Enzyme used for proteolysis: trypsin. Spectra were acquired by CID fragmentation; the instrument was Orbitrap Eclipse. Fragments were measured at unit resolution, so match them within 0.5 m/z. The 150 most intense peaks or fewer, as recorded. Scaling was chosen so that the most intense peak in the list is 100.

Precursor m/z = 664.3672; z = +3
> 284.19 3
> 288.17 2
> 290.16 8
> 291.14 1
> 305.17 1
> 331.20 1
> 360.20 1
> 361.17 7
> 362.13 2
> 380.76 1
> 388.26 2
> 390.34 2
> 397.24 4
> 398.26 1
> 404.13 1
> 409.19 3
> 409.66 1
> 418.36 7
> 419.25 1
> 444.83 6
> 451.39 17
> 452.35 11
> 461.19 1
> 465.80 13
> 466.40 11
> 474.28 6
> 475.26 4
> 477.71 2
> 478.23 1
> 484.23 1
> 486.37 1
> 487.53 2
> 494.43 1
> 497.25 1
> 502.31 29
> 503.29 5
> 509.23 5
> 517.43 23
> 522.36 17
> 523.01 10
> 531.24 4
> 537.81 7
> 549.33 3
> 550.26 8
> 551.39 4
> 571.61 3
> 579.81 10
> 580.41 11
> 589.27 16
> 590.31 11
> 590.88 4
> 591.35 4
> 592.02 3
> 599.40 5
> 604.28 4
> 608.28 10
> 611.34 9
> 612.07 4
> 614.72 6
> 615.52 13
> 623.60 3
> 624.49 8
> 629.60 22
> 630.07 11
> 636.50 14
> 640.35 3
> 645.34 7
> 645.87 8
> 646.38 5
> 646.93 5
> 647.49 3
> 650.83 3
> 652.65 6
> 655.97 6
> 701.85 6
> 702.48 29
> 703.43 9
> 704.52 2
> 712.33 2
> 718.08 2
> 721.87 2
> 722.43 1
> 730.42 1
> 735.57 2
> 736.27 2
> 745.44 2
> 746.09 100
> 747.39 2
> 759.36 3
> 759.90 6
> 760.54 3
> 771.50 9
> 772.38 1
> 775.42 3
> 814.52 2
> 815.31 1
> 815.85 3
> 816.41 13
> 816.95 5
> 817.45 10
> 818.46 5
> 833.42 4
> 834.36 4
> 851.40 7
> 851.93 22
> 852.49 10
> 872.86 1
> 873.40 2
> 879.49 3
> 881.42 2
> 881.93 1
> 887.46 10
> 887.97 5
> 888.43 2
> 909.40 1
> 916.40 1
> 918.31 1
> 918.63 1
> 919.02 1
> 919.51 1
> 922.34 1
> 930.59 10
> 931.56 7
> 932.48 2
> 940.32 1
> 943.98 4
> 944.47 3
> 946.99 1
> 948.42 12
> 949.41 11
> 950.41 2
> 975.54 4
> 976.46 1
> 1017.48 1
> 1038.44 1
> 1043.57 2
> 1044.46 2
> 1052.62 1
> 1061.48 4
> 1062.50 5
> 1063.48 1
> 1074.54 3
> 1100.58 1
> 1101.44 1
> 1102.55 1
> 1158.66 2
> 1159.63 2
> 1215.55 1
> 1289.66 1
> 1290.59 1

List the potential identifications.
(tmtpro)-LVGEGGLLDMIDLADR
Reliability: 99%
Next best: none close

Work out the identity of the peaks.
290.16 = y2 +DR, 361.17 = y3 +A, 474.28 = y4 +L, 589.27 = y5 +D, 702.48 = y6 +I, 833.42 = y7 +M, 948.42 = y8 +D, 1061.48 = y9 +L, 531.24 = y9^2+, 418.36 = b1 +(tmtpro)-L, 517.43 = b2 +V, 930.59 = b7, 579.81 = b9^2+ +LD, 851.93 = b14^2+, 465.80 = y8-H2O^2+ or b7^2+, 522.36 = b8^2+ or y9-H2O^2+, 636.50 = b10-H2O^2+ or y12-NH3^2+, 816.41 = y7-NH3 or b13^2+, 362.13 = y3 13C, 419.25 = b1 13C, 931.56 = b7 13C

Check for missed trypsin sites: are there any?
None.

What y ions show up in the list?
y2, y3, y4, y5, y6, y7, y8 and y9.

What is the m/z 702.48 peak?
Ion y6 is the peak at m/z 702.48: the last 6 residues (IDLADR), charge 1+.

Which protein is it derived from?
Aminoglycoside phosphotransferase domain-containing protein (KY5_3774c, A0A291QAY2), residues 482 to 497.